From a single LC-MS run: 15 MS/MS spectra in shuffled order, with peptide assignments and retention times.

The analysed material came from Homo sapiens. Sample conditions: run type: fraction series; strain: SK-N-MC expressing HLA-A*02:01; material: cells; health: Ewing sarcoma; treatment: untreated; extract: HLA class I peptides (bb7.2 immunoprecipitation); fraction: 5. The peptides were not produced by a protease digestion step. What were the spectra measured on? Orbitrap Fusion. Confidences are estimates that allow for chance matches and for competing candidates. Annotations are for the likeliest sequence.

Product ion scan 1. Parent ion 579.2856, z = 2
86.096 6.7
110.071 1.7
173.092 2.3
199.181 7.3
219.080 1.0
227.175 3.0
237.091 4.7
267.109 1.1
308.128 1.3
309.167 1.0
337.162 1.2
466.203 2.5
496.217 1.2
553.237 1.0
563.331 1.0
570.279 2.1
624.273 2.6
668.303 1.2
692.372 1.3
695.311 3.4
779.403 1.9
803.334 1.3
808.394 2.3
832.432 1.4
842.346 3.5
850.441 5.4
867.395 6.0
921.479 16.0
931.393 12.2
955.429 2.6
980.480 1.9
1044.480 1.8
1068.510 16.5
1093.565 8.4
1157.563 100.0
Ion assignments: parent+ 1157.563, b11+ 1068.510, b10+ 921.479, y10+ 931.393, a2+ 199.181, L/I immonium 86.096, y10-CH4SO+ 867.395, b9+ 850.441, y2+ 237.091, b2+ 227.175, y2-CH4SO+ 173.092, parent-H2O++ 570.279, y11-CH4SO+ 980.480, b8+ 779.403, y11+ 1044.480, H immonium 110.071, b9-H2O+ 832.432, b7+ 692.372, y8+ 803.334, y3+ 308.128, y7-CH4SO+ 668.303, internal GAAH 337.162, y2-H2O+ 219.080, b6+ 563.331
Leading candidate: LLGAAHESAAM[Oxidation]A (confidence 0.99)
tR = 33.1 min

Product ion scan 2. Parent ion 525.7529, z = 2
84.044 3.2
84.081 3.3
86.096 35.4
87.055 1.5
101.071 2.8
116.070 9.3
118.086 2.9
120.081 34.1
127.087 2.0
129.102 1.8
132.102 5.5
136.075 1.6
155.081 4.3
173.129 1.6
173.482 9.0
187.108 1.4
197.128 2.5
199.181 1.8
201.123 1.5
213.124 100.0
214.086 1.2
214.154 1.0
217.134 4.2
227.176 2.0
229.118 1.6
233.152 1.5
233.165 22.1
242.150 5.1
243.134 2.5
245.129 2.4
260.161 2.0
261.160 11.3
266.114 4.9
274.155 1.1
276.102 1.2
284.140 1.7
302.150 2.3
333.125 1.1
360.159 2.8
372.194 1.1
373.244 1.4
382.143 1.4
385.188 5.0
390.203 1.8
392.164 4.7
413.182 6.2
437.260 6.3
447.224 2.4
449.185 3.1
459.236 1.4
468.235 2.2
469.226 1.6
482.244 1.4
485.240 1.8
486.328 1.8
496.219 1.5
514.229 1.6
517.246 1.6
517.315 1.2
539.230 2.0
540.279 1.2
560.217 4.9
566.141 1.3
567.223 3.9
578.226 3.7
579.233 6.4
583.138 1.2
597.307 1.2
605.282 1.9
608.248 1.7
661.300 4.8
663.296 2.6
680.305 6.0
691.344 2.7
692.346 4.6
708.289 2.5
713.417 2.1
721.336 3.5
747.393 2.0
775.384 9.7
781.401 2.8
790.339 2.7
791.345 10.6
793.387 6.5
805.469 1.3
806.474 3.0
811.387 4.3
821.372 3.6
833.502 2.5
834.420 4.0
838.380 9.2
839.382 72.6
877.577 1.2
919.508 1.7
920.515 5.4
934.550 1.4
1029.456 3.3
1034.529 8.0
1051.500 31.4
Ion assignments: y2+ 213.124, L/I immonium 86.096, F immonium 120.081, a2+ 233.165, b2+ 261.160, y1+ 116.070, b7+ 838.380, y6+ 661.300, internal PFM[Oxidation] 392.164, internal GP 155.081, internal PF-CO 217.134, E-H2O immonium 84.044, internal GPFM[Oxidation] 449.185, y3+ 360.159, y7+ 790.339, b6+ 691.344, internal LE 243.134, b4+ 447.224, internal PF 245.129, internal GPF 302.150, internal GP-CO 127.087, b3+ 390.203, y6-CH4SO+ 597.307, y5-CH4SO+ 540.279, b3-H2O+ 372.194
Leading candidate: FLEGPFM[Oxidation]PP (confidence 0.99)
tR = 88.2 min

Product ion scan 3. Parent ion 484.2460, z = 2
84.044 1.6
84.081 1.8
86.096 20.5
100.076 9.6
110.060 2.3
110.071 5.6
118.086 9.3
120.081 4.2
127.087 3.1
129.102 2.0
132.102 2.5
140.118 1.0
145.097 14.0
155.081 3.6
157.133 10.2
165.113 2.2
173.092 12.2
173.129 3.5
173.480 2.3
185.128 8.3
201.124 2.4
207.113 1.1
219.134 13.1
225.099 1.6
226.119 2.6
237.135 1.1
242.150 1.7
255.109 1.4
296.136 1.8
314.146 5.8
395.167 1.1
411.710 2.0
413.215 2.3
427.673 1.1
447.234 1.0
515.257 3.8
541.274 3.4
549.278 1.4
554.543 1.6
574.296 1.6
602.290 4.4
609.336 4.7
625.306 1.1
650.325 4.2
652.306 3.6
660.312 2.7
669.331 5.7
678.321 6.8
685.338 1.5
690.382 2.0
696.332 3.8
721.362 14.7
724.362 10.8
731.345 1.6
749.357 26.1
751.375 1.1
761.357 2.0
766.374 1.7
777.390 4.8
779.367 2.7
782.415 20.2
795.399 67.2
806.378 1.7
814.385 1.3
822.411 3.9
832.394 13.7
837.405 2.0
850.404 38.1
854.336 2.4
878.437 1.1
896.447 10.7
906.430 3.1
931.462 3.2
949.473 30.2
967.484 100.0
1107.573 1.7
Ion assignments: parent+ 967.484, y7+ 795.399, b8+ 850.404, b7+ 749.357, a7+ 721.362, a2+ 145.097, b8-H2O+ 832.394, y2+ 219.134, b2+ 173.092, y6+ 724.362, y8+ 896.447, y1-H2O+ 100.076, y1+ 118.086, y7-H2O+ 777.390, y5+ 609.336, b6+ 602.290, F immonium 120.081, a8+ 822.411, b5+ 515.257, b2-H2O+ 155.081, b3-H2O+ 226.119, y2-H2O+ 201.124, b7-H2O+ 731.345, a6+ 574.296, y8-H2O+ 878.437
Leading candidate: ATADRSFTV (confidence 0.99)
Further peaks fit a co-eluting peptide: ALLQQVHSA, charge 2, m/z 483.77; its peaks: b2+ 185.128, y3+ 314.146, y4+ 413.215, y5+ 541.274, y6+ 669.331, y7+ 782.415
tR = 40.0 min

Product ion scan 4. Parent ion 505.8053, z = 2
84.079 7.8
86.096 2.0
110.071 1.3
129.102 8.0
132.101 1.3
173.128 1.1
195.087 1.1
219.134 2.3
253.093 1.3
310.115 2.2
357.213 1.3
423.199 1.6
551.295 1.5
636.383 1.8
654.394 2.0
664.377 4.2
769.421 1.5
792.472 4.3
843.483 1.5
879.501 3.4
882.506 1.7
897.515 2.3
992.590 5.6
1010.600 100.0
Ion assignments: parent+ 1010.600, b7+ 792.472, b6+ 664.377, b8+ 879.501, y2+ 219.134, y6+ 654.394, L/I immonium 86.096, y6-H2O+ 636.383, y8+ 882.506, y7+ 769.421, b5+ 551.295, H immonium 110.071, b3+ 357.213, y1+ 132.101
Leading candidate: KLDHGIKSL (confidence 0.99)
tR = 30.0 min

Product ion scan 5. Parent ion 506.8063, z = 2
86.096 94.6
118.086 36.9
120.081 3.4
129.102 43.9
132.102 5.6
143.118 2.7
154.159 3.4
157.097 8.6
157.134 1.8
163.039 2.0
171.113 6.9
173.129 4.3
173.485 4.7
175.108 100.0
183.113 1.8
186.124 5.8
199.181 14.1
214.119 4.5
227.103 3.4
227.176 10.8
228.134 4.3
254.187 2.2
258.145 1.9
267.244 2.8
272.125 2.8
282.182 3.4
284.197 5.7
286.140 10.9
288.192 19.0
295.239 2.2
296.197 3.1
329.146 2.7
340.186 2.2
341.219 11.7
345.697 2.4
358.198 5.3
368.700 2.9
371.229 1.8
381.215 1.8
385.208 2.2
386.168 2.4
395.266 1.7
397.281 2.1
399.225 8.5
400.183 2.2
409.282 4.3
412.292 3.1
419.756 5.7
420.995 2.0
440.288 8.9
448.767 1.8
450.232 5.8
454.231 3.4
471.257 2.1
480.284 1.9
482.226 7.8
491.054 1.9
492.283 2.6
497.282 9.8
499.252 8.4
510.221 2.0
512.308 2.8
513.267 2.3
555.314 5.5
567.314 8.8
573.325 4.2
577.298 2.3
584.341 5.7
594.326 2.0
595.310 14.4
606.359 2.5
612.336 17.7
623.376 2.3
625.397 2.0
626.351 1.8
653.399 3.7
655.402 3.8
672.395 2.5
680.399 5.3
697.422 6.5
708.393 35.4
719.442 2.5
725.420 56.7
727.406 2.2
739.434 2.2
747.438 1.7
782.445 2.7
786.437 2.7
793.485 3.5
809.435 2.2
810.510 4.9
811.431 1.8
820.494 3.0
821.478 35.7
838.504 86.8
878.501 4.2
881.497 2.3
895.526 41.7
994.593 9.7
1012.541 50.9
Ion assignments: y2+ 175.108, L/I immonium 86.096, b8+ 838.504, b7+ 725.420, b9+ 895.526, y1+ 118.086, b8-NH3+ 821.478, b7-NH3+ 708.393, y3+ 288.192, b6+ 612.336, b6-NH3+ 595.310, a2+ 199.181, b3+ 341.219, internal DGL 286.140, b2+ 227.176, b4+ 440.288, y2-H2O+ 157.097, internal DGLI 399.225, internal GL 171.113, a7+ 697.422, internal NV-CO 186.124, internal GLI 284.197, a6+ 584.341, b5+ 555.314, a8+ 810.510, internal NV 214.119, internal LN 228.134, b9-NH3+ 878.501, y6+ 573.325, a4+ 412.292, b8-H2O+ 820.494, internal VDG 272.125, internal NVD 329.146, internal GL-CO 143.118, y8+ 786.437, y7+ 672.395, internal NVDG 386.168, internal VDGL 385.208, b6-H2O+ 594.326
Leading candidate: ILNVDGLIGV (confidence 0.99)
tR = 102.5 min

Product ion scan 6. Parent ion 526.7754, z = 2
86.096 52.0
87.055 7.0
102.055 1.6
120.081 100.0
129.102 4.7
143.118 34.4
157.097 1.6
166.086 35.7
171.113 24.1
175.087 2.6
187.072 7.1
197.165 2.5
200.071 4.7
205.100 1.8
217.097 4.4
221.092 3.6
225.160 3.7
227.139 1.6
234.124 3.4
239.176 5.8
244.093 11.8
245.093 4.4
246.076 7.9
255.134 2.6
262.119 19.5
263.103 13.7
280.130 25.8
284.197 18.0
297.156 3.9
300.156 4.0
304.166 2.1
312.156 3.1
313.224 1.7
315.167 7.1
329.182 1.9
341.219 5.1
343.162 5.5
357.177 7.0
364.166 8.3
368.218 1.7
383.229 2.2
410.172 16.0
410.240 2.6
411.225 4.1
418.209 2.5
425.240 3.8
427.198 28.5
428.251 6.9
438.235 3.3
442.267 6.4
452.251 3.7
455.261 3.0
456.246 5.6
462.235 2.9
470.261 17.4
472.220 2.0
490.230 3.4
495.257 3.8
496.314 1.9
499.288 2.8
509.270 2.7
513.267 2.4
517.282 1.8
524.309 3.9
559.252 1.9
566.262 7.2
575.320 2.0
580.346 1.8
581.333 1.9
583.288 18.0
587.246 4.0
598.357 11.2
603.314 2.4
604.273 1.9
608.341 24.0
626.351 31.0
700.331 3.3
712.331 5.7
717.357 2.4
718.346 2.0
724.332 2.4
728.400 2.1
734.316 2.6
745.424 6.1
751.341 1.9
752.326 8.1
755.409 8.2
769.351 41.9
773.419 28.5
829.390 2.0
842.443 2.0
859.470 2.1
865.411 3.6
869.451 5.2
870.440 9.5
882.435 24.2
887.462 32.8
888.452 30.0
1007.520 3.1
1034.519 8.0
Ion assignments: F immonium 120.081, L/I immonium 86.096, y7+ 769.351, y1+ 166.086, a2+ 143.118, b9+ 887.462, b7+ 626.351, y3+ 427.198, b8+ 773.419, y2+ 280.130, y8+ 882.435, b2+ 171.113, b7-H2O+ 608.341, y2-H2O+ 262.119, b3+ 284.197, y5+ 583.288, b5+ 470.261, y3-NH3+ 410.172, y2-NH3+ 263.103, internal GEG 244.093, a7+ 598.357, b9-NH3+ 870.440, b8-H2O+ 755.409, y7-NH3+ 752.326, y5-NH3+ 566.262, internal GE 187.072, internal LGEG 357.177, N immonium 87.055, a5+ 442.267, a8+ 745.424, y6+ 712.331, internal GEGV 343.162, b9-H2O+ 869.451, b4+ 341.219, internal GV-CO 129.102, internal LGE 300.156, b5-H2O+ 452.251, y8-NH3+ 865.411, b6-H2O+ 509.270, internal GVFN 418.209, a9+ 859.470, internal GVF 304.166, y7-H2O+ 751.341, a4+ 313.224, E immonium 102.055, internal GV 157.097
Leading candidate: GLLGEGVFNF (confidence 0.99)
tR = 110.4 min

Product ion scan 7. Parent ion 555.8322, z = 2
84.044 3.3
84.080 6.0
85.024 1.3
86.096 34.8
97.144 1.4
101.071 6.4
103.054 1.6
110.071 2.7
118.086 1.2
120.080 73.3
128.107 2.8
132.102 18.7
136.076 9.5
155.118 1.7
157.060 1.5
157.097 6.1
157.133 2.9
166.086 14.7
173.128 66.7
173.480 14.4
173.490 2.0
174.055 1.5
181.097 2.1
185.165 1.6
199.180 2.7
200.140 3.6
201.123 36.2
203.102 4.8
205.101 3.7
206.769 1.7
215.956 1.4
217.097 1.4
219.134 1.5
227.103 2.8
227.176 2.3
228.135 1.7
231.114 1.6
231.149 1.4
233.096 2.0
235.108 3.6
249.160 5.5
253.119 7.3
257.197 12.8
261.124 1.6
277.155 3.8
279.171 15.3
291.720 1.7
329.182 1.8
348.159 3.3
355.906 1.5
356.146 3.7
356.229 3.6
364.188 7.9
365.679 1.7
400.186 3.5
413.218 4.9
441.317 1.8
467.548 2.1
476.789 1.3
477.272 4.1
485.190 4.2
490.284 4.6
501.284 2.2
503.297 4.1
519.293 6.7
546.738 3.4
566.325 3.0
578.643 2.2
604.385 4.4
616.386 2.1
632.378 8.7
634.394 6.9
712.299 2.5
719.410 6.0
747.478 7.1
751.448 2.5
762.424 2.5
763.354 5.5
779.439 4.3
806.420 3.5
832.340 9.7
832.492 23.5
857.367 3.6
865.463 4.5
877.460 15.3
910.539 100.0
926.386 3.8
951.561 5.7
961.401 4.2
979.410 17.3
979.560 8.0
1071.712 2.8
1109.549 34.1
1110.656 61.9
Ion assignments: y7+ 910.539, F immonium 120.080, a2+ 173.128, parent+ 1110.656, b2+ 201.123, L/I immonium 86.096, b7+ 832.492, y1+ 132.102, y2+ 279.171, Y immonium 136.076, b8+ 979.560, b3+ 364.188, y6+ 747.478, y5+ 634.394, internal YIKN 519.293, K-NH3 immonium 84.080, b6+ 719.410, a8+ 951.561, internal YI-CO 249.160, b8++ 490.284, b4+ 477.272, internal KNIF 503.297, internal YI 277.155, internal NI-CO 200.140, internal IKN 356.229, internal NI 228.135
Leading candidate: TVYIKNIFL (confidence 0.99)
tR = 83.6 min

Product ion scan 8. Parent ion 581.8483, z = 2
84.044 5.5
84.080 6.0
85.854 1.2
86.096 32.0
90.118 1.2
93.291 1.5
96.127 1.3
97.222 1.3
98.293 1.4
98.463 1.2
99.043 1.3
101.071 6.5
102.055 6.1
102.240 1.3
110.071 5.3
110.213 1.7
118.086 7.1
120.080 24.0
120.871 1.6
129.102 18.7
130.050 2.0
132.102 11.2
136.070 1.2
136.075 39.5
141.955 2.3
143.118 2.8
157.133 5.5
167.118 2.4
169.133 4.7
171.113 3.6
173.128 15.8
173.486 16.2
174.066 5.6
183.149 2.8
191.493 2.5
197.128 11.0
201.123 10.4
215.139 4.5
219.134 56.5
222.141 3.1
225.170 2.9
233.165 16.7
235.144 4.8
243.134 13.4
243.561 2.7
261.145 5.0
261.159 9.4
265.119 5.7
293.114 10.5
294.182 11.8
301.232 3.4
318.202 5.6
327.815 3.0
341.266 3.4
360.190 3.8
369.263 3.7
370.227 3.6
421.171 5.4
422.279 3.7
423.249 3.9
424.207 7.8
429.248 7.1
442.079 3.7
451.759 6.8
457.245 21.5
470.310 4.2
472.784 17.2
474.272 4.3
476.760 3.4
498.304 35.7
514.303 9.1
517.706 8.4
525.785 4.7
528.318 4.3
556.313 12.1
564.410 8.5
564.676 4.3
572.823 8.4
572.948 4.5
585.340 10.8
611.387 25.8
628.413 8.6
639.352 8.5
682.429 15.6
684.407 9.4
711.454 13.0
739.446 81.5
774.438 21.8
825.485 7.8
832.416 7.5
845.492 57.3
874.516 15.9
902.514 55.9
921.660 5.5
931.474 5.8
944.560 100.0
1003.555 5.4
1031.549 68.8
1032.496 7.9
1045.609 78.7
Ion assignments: b8+ 944.560, b9+ 1045.609, b7+ 845.492, y2+ 219.134, Y immonium 136.075, L/I immonium 86.096, F immonium 120.080, y7+ 774.438, internal PPVY 457.245, b8++ 472.784, a2+ 233.165, b6+ 682.429, internal PPVYV 556.313, internal PPV 294.182, internal PV 197.128, y2-H2O+ 201.123, b2+ 261.159, b9-H2O++ 514.303, y1+ 118.086, K-NH3 immonium 84.080, y3+ 318.202, internal PV-CO 169.133, b7++ 423.249, internal PVY 360.190, internal KPPV 422.279
Leading candidate: FIKPPVYVTV (confidence 0.99)
Further peaks fit a co-eluting peptide: RLVEIQYEL, charge 2, m/z 581.83; its peaks: y1+ 132.102, y2+ 261.145, b3+ 369.263, y3+ 424.207, b4+ 498.304, b5+ 611.387, b6+ 739.446, b7+ 902.514, b8+ 1031.549
tR = 74.7 min

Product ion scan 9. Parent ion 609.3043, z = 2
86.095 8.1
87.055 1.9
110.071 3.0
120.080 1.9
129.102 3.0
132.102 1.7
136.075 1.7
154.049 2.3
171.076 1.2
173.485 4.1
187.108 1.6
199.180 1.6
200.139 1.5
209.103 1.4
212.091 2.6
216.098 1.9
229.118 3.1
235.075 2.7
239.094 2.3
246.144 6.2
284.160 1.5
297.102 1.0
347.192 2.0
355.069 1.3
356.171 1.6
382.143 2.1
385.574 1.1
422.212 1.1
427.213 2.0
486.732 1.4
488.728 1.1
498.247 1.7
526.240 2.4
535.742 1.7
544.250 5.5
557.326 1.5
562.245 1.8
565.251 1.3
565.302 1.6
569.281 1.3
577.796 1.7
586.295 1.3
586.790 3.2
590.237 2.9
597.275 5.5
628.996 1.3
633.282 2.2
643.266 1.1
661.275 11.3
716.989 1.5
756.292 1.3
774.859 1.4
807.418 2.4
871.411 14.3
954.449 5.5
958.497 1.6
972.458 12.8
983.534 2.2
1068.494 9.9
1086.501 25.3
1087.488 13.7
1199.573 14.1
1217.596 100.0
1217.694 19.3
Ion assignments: parent+ 1217.596, b10+ 1086.501, b8+ 871.411, b9+ 972.458, b6+ 661.275, b10-H2O+ 1068.494, L/I immonium 86.095, y2+ 246.144, b6-CH4SO+ 597.275, b9-H2O+ 954.449, y2-NH3+ 229.118, H immonium 110.071, b5+ 590.237, b2+ 235.075, b8-CH4SO+ 807.418, b5-CH4SO+ 526.240, y9+ 983.534, a6+ 633.282, b3+ 382.143, y3+ 347.192, F immonium 120.080, N immonium 87.055, a5+ 562.245, y1+ 132.102, internal FAH 356.171, y5+ 557.326, b9++ 486.732, b2-CH4SO+ 171.076, b6-H2O+ 643.266
Leading candidate: SM[Oxidation]FAHAPLTNI (confidence 0.99)
tR = 60.3 min

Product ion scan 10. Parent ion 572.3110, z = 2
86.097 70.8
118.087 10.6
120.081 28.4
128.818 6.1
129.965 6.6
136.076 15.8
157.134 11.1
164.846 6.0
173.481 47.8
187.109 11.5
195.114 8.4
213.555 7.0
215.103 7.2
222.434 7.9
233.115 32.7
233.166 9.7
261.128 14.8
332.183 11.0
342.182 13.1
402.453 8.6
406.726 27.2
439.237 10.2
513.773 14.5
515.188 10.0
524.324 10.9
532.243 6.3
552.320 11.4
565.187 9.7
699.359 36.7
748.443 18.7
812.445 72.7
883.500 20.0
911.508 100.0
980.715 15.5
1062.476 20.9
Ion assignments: b8+ 911.508, b7+ 812.445, L/I immonium 86.097, b6+ 699.359, y2+ 233.115, F immonium 120.081, y8+ 883.500, b7-CH4SO+ 748.443, b2+ 261.128, internal PPF 342.182, internal PPPFL 552.320, y3+ 332.183, y1+ 118.087, internal PPPF 439.237, internal PP 195.114, y2-H2O+ 215.103
Leading candidate: LM[Oxidation]PPPFLVDV (confidence 0.99)
tR = 106.8 min

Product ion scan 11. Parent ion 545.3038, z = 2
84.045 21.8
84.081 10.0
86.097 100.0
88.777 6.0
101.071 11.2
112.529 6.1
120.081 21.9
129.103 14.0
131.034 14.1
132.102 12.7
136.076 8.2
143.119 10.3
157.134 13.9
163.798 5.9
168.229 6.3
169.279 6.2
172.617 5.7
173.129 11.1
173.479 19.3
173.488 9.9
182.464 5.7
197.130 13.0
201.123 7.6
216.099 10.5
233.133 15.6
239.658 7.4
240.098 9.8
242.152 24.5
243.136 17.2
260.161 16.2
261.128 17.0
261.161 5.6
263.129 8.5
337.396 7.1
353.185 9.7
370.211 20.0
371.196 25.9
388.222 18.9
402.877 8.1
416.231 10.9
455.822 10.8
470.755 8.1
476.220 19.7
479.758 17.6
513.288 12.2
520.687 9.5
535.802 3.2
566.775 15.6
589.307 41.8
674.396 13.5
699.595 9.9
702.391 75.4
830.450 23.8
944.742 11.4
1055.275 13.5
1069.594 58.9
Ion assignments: L/I immonium 86.097, b6+ 702.391, b5+ 589.307, y3-NH3+ 371.196, y2-H2O+ 242.152, b7+ 830.450, Q-NH3 immonium 84.045, y3-H2O+ 370.211, b4+ 476.220, y3+ 388.222, y2-NH3+ 243.136, b2+ 261.128, y2+ 260.161, a2+ 233.133, a6+ 674.396, b2-CH4SO+ 197.130, y1+ 132.102, Q immonium 101.071, internal LS-CO 173.129, internal SQ 216.099, internal LS 201.123
Leading candidate: M[Oxidation]LSQLIQQL (confidence 0.99)
tR = 89.3 min

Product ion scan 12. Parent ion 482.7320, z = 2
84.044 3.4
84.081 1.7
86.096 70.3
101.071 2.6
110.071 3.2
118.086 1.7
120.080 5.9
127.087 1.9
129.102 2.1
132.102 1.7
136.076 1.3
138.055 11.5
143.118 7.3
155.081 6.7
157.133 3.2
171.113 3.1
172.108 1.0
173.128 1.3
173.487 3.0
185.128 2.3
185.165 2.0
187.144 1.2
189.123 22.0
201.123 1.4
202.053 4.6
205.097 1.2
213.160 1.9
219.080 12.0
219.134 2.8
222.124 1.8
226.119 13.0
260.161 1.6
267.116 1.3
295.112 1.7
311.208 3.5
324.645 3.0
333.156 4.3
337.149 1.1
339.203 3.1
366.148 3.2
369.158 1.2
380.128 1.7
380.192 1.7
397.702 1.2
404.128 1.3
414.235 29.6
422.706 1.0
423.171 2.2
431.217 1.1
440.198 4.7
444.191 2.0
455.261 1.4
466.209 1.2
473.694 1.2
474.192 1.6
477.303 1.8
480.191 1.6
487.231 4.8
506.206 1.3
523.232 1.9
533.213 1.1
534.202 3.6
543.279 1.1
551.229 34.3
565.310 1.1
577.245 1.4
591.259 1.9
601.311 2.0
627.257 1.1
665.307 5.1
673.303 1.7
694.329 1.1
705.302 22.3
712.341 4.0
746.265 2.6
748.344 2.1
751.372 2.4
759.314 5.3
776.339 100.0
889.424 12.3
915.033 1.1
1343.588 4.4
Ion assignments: b8+ 776.339, L/I immonium 86.096, b5+ 551.229, y5+ 414.235, b7+ 705.302, y2+ 189.123, internal QP 226.119, b9+ 889.424, b2+ 219.080, b2-CH4SO+ 155.081, F immonium 120.080, b8-NH3+ 759.314, b5-CH4SO+ 487.231, internal FGQ 333.156, b8-CH4SO+ 712.341, b5-NH3+ 534.202, Q-NH3 immonium 84.044, internal AL-CO 157.133, b3+ 366.148, internal PGAL 339.203, y2-H2O+ 171.113, Q immonium 101.071, internal AL 185.128, b4+ 423.171, a8+ 748.344, a5+ 523.232, internal M[Oxidation]F 295.112, y3+ 260.161, internal M[Oxidation]FGQ 480.191, internal M[Oxidation]F-CO 267.116, internal FG 205.097, b5-H2O+ 533.213
Leading candidate: AM[Oxidation]FGQPGALG (confidence 0.99)
tR = 56.9 min

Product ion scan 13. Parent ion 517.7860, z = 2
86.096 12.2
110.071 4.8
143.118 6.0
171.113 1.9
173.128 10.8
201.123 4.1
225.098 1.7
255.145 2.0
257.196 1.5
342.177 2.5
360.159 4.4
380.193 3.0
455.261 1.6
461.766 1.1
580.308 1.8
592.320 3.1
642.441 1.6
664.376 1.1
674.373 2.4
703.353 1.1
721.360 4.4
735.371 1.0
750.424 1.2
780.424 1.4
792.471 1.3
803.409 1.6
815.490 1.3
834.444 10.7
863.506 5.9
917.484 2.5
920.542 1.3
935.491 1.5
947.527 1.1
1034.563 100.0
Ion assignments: parent+ 1034.563, L/I immonium 86.096, a2+ 173.128, y7+ 834.444, H immonium 110.071, y6+ 721.360, b2+ 201.123, y5+ 592.320, internal LEH 380.193, y3+ 342.177, b8+ 917.484, y2+ 255.145, b5+ 580.308, y4+ 455.261, b7+ 780.424, y8+ 947.527, y6-H2O+ 703.353
Leading candidate: SLLEHLSHV (confidence 0.99)
tR = 59.2 min

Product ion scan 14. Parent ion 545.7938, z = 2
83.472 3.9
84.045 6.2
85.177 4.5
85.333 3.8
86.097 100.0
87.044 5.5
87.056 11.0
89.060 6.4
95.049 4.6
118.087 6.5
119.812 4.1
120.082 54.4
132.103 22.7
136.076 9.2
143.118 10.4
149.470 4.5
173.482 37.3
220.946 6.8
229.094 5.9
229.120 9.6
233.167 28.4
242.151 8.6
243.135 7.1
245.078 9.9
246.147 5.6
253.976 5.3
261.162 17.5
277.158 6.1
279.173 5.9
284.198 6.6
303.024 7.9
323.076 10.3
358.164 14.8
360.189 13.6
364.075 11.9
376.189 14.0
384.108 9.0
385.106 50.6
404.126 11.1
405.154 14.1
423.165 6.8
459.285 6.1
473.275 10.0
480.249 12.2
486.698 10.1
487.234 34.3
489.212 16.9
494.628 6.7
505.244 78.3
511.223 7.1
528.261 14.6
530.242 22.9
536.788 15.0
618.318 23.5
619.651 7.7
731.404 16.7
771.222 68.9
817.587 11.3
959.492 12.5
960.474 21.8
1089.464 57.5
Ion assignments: L/I immonium 86.097, F immonium 120.082, a2+ 233.167, b5+ 618.318, y1+ 132.103, b2+ 261.162, b6+ 731.404, parent-H2O++ 536.788, internal IDE 358.164, b3+ 376.189, y3+ 360.189, b8+ 959.492, N immonium 87.056, y4+ 473.275, y2-NH3+ 229.120, E-H2O immonium 84.045, y2+ 246.147
Leading candidate: FIDEILNNI (confidence 0.99)
tR = 104.4 min

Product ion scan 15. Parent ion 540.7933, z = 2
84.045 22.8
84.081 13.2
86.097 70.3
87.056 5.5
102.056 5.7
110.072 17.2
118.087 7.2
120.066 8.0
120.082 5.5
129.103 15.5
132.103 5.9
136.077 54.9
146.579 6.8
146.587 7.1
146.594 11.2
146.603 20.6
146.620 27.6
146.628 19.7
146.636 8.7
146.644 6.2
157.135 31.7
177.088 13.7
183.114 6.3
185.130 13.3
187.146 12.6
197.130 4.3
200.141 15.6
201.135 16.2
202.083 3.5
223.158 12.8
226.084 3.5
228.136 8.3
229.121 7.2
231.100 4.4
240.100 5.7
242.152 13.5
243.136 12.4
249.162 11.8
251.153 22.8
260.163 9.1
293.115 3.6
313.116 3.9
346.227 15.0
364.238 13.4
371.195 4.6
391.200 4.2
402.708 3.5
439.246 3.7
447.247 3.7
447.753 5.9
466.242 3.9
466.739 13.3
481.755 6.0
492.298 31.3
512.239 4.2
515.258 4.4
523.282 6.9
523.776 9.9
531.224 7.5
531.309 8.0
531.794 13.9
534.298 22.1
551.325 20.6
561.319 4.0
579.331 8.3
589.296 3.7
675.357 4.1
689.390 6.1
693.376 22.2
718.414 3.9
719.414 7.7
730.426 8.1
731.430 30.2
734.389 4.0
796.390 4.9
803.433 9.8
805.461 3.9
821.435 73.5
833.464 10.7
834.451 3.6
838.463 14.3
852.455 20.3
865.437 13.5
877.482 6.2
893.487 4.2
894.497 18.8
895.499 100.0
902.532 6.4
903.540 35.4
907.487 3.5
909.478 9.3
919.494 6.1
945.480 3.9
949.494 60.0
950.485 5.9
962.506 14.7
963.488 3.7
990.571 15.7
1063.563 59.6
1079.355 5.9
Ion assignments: b7+ 821.435, L/I immonium 86.097, b8+ 949.494, b4+ 492.298, Q-NH3 immonium 84.045, b2+ 251.153, b6+ 693.376, H immonium 110.072, b3-H2O+ 346.227, parent-H2O++ 531.794, y2-H2O+ 242.152, b3+ 364.238, b8-NH3++ 466.739, a2+ 223.158, y2-NH3+ 243.136, y2+ 260.163, b5+ 579.331, y1+ 132.103, N immonium 87.056, y3-NH3+ 371.195, b5-H2O+ 561.319, b8-H2O++ 466.242, y5+ 589.296, b7-NH3++ 402.708
Leading candidate: HLLQSNQQL (confidence 0.99)
tR = 44.9 min